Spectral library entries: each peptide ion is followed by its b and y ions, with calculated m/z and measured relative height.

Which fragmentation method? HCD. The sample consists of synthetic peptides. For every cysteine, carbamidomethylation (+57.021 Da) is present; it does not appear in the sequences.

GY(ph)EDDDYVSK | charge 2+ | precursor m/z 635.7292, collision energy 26
147.1128(25) [y(1)]
234.1448(63) [y(2)]
301.0584(100) [b(2)]
333.2133(19) [y(3)]
430.1010(37) [b(3)]
496.2766(14) [y(4)]
545.1279(12) [b(4)]
607.2184(6) [y(9)^2+]
611.3035(20) [y(5)]
660.1549(5) [b(5)]
726.3304(25) [y(6)]
775.1818(6) [b(6)]
841.3574(74) [y(7)]
938.2452(8) [b(7)]
970.4000(91) [y(8)]
1037.3136(10) [b(8)]
1124.3456(6) [b(9)]

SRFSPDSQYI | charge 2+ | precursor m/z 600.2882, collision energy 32
132.1019(17) [y(1)]
244.1404(4) [b(2)]
288.1505(1) [b(5)^2+]
295.1652(33) [y(2)]
345.6639(7) [b(6)^2+]
389.1799(12) [b(7)^2+]
391.2088(2) [b(3)]
453.2092(3) [b(8)^2+]
478.2408(32) [b(4)]
534.7409(5) [b(9)^2+]
575.2936(1) [b(5)]
690.3206(56) [b(6)]
722.3356(2) [y(6)]
777.3526(22) [b(7)]
905.4112(100) [b(8)]
1068.4745(13) [b(9)]

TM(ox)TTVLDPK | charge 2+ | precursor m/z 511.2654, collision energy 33
147.1128(11) [y(1)]
244.1656(100) [y(2)]
249.0903(17) [b(2)]
350.1380(5) [b(3)]
359.1925(5) [y(3)]
451.1857(2) [b(4)]
472.2766(5) [y(4)]
550.2542(2) [b(5)]
571.3450(4) [y(5)]
672.3926(8) [y(6)]
773.4404(24) [y(7)]
920.4758(1) [y(8)]